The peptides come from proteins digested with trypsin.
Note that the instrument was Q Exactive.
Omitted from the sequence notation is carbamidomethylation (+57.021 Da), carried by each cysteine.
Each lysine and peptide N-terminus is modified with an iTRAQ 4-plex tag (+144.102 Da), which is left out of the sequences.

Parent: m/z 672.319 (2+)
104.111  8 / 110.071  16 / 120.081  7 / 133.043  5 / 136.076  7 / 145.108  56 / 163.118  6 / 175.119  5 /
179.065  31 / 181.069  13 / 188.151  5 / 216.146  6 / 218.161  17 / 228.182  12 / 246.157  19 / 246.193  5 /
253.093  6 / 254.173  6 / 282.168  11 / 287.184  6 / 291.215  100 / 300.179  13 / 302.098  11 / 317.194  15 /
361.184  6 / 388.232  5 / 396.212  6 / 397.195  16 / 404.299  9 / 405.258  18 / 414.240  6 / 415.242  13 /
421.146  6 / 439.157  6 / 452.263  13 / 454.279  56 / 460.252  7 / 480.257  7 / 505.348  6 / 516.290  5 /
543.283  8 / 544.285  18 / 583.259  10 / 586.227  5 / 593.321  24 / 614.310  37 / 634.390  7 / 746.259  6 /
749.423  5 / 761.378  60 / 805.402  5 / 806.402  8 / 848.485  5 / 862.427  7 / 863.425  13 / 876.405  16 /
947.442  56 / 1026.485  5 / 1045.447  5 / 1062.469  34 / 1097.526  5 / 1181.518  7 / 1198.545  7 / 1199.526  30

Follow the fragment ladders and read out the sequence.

Neutral mass 1342.623 Da (precursor m/z 672.319, 2+).

y fragments, read from the C-terminus, starting with one water and one proton (19.018):
y1 291.215: +272.197 = K(+144.10)
y2 454.279: +163.064 = Y
y3 614.310: +160.031 = C(+57.02)
y4 761.378: +147.068 = F
y5 876.405: +115.027 = D
y6 947.442: +71.037 = A
y7 1062.469: +115.027 = maybe D
MH+ minus the last y ion: 281.16 = H with the terminal +144.10

The b series goes from the N-terminus, and its starting value is a proton (1.007):
b1 282.168: +281.161 = H with the terminal +144.10
b2 397.195: +115.027 = maybe D
b ion 583.259: +186.064 = a gap that fits W, or A + D, or E + G (order open)

Putting the steps together: H[115.027 Da]ADFCYK. This is not a full sequence.

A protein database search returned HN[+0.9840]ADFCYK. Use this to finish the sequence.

115.027 = N[+0.9840] (calculated 115.027)
The whole peptide comes to 1342.622 Da, against 1342.623 measured.

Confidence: very high, 99%
Peaks accounted for: {"y1": 291.215, "y2": 454.279, "y3": 614.310, "y4": 761.378, "y5": 876.405, "y6": 947.442, "y7": 1062.469, "b1": 282.168, "b2": 397.195, "b4": 583.259, "y7-NH3": 1045.447, "a1": 254.173, "internal-N[+0.9840]AD": 302.098, "immonium H": 110.071, "immonium F": 120.081, "immonium C(cam)": 133.043, "immonium Y": 136.076, "whole tag": 145.108}